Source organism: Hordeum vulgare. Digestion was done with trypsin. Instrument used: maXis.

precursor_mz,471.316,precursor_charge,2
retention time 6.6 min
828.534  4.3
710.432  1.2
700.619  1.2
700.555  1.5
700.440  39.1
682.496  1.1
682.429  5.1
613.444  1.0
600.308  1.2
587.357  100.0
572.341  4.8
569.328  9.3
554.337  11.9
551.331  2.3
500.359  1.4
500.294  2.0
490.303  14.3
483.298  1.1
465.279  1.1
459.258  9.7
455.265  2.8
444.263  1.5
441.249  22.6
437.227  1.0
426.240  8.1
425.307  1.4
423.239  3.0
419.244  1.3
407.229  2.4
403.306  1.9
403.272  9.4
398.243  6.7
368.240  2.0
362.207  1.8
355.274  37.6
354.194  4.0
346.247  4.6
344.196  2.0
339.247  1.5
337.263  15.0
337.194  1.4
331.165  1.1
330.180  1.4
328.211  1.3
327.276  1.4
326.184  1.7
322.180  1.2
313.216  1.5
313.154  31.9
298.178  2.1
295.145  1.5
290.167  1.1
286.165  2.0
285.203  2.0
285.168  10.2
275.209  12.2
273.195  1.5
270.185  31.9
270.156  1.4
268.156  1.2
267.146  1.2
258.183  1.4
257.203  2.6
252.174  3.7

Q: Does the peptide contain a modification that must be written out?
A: The answer is no.

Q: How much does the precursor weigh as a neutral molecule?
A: It is 940.617 Da, since (m/z − 1.00728) × 2 gives that value.

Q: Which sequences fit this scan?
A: IKLPSGAKK
Reliability: almost certain, 99%
Other contenders: none found

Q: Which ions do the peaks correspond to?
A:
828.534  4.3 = y8
710.432  1.2 = ?
700.619  1.2 = ?
700.555  1.5 = ?
700.440  39.1 = y7
682.496  1.1 = ?
682.429  5.1 = y7-H2O
613.444  1.0 = ?
600.308  1.2 = ?
587.357  100.0 = y6
572.341  4.8 = ?
569.328  9.3 = ?
554.337  11.9 = ?
551.331  2.3 = ?
500.359  1.4 = ?
500.294  2.0 = ?
490.303  14.3 = y5
483.298  1.1 = ?
465.279  1.1 = ?
459.258  9.7 = ?
455.265  2.8 = ?
444.263  1.5 = ?
441.249  22.6 = internal PSGAK
437.227  1.0 = ?
426.240  8.1 = ?
425.307  1.4 = ?
423.239  3.0 = ?
419.244  1.3 = ?
407.229  2.4 = ?
403.306  1.9 = ?
403.272  9.4 = y4
398.243  6.7 = ?
368.240  2.0 = ?
362.207  1.8 = ?
355.274  37.6 = b3
354.194  4.0 = ?
346.247  4.6 = y3
344.196  2.0 = internal SGAK
339.247  1.5 = ?
337.263  15.0 = b3-H2O
337.194  1.4 = ?
331.165  1.1 = ?
330.180  1.4 = ?
328.211  1.3 = ?
327.276  1.4 = a3
326.184  1.7 = ?
322.180  1.2 = ?
313.216  1.5 = ?
313.154  31.9 = internal PSGA
298.178  2.1 = internal LPS
295.145  1.5 = ?
290.167  1.1 = ?
286.165  2.0 = ?
285.203  2.0 = ?
285.168  10.2 = ?
275.209  12.2 = y2
273.195  1.5 = ?
270.185  31.9 = b5++
270.156  1.4 = ?
268.156  1.2 = ?
267.146  1.2 = ?
258.183  1.4 = y2-NH3
257.203  2.6 = ?
252.174  3.7 = ?

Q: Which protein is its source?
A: Predicted protein (F2CT73), residues 148 to 156.

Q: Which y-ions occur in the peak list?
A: y2, y3, y4, y5, y6, y7 and y8.

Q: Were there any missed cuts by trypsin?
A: No cut occurred after K2 and K8, so the count is 2.